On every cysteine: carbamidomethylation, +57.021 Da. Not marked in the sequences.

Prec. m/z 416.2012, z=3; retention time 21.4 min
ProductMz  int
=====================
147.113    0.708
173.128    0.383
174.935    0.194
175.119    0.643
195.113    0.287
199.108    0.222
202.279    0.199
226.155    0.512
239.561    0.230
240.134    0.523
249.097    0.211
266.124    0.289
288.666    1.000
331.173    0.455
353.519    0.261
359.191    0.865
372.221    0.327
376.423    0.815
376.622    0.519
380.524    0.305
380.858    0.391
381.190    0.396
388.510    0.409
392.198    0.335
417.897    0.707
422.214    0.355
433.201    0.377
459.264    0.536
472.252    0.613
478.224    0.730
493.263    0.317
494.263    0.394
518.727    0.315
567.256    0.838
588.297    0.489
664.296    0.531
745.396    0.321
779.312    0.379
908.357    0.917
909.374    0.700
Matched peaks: 175.119 [y1 +R]; 478.224 [y4 +STD]; 779.312 [y7 +DGE]; 908.357 [y8 +E]; 518.727 [y9²⁺ +K]; 567.256 [y10²⁺ +P]
Peptide matches: {"IPKEDGESTDR": "99%"}
Chemical formula: C50H83N15O22 | Mass error: -1.6 ppm | Matched intensity: 20% | Protein match: Breakpoint cluster region protein (BCR, P11274) | Protein positions: 986-996 | Species: Homo sapiens | Measured neutral mass: 1245.582 Da | Stretches of unproven order: D5-E7, S8-D10

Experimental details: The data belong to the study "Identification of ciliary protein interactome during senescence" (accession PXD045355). organism=Homo sapiens. Recorded for this sample: strain: RPTEC/TERT1; material: renal proximal tubular epithelial cells; genotype: APEX2 only; extract: streptavidin enrichment of biotinylated proteins. The proteins underwent trypsin digestion. Tandem mass spectra were obtained on Q Exactive.